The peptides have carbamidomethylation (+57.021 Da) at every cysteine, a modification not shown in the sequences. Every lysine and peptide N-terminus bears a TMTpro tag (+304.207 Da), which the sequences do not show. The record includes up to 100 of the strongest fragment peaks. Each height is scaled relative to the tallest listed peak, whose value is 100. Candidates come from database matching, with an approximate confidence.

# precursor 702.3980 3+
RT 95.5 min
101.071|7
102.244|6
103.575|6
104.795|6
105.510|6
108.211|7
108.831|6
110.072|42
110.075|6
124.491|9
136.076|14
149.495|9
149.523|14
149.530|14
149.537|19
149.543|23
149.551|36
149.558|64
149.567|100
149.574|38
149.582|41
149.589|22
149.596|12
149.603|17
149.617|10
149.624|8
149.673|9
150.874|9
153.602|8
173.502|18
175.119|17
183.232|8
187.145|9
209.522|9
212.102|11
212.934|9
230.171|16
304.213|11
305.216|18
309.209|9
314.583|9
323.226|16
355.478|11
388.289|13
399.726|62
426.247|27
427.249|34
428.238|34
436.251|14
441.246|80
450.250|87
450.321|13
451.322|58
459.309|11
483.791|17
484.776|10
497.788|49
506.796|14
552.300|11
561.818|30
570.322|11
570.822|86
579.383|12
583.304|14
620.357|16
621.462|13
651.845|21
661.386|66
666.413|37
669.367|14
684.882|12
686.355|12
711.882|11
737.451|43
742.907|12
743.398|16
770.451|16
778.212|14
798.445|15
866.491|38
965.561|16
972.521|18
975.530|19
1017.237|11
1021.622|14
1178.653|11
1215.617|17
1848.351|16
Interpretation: NIEHTLQVEASQK, probability 0.99
PTMs: only the fixed ones | Chemical formula: C79[13C]14H155N21[15N]4O29 | Precursor error: -2.5 ppm | Share of listed intensity explained: 43% | Bond coverage: 10 of 12 | From protein: Serine hydrolase-like protein (Serhl, Q9EPB5) | Observed mass: 2104.172 Da | Residues whose order the peaks leave open: N1-E3
Labelled peaks: y1 (451.322), y2 (579.383), y3 (666.413), y4 (737.451), y5 (866.491), y6 (965.561), b3 (661.386), b4 (798.445), b4(2+) (399.726), b5(2+) (450.250), b6(2+) (506.796), b7(2+) (570.822), b8(2+) (620.357), b9(2+) (684.882), b5-H2O(2+) (441.246), b6-H2O(2+) (497.788), b7-H2O(2+) (561.818), b10-NH3(2+) (711.882), a4 (770.451), immonium Q (101.071), immonium H (110.072), whole tag (305.216)

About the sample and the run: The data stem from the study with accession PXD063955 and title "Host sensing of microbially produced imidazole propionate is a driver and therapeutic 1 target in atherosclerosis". This one is from Mus musculus. Protease: trypsin. The instrument in this experiment was Orbitrap Fusion; ions were fragmented by HCD.